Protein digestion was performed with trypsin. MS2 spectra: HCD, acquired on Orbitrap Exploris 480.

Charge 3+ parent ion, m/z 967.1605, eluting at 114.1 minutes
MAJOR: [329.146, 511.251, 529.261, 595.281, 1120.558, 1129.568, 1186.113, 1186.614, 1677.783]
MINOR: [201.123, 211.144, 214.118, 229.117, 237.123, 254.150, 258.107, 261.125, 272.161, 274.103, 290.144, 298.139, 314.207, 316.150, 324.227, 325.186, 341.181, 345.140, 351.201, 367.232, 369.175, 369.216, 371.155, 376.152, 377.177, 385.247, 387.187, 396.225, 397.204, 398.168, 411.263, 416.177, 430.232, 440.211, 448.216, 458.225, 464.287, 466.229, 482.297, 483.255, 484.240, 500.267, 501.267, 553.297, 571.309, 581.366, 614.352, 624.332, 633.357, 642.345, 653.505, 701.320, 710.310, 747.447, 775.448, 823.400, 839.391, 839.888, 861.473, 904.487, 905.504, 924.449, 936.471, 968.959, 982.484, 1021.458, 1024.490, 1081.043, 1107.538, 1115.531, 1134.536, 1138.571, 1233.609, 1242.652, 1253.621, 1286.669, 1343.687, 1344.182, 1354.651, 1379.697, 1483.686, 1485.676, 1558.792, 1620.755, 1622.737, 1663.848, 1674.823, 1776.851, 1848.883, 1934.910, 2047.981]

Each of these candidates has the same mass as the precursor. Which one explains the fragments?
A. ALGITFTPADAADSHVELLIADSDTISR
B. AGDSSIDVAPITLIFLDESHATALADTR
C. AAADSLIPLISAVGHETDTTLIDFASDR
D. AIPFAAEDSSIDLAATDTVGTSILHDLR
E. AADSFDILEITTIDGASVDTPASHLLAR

Answer C: AAADSLIPLISAVGHETDTTLIDFASDR.

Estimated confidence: very strong
Fragment ions: y2 = 290.144 | y3 = 377.177 | y4 = 448.216 | y5 = 595.281 | y5++ = 298.139 | y6 = 710.310 | y7 = 823.400 | y8 = 936.471 | y10 = 1138.571 | y11 = 1253.621 | y12 = 1354.651 | y13 = 1483.686 | y14 = 1620.755 | y15 = 1677.783 | y15++ = 839.391 | y16 = 1776.851 | y17++ = 924.449 | y18 = 1934.910 | y19 = 2047.981 | y19++ = 1024.490 | y20++ = 1081.043 | y21++ = 1129.568 | y22++ = 1186.113 | y23++ = 1242.652 | y25++ = 1343.687 | b3 = 214.118 | b4 = 329.146 | b5 = 416.177 | b6 = 529.261 | b7 = 642.345 | y10-H2O = 1120.558 | b5-H2O = 398.168 | b6-H2O = 511.251 | b7-H2O = 624.332 | a6 = 501.267 | a7 = 614.352 | int. SL = 201.123 | int. IP = 211.144 | int. ID = 229.117 | int. ISA-H2O = 254.150 | int. AAD = 258.107 | int. ISA = 272.161 | int. ADS = 274.103 | int. SLI = 314.207 | int. DSL = 316.150 | int. LIP = 324.227 | int. AADS = 345.140 | int. LISA = 385.247 | int. ADSL = 387.187 | int. SLIP = 411.263 | int. PLISA = 482.297 | int. PLISAV = 581.366 | y15++ isotope = 839.888 | y22++ isotope = 1186.614 | y25++ isotope = 1344.182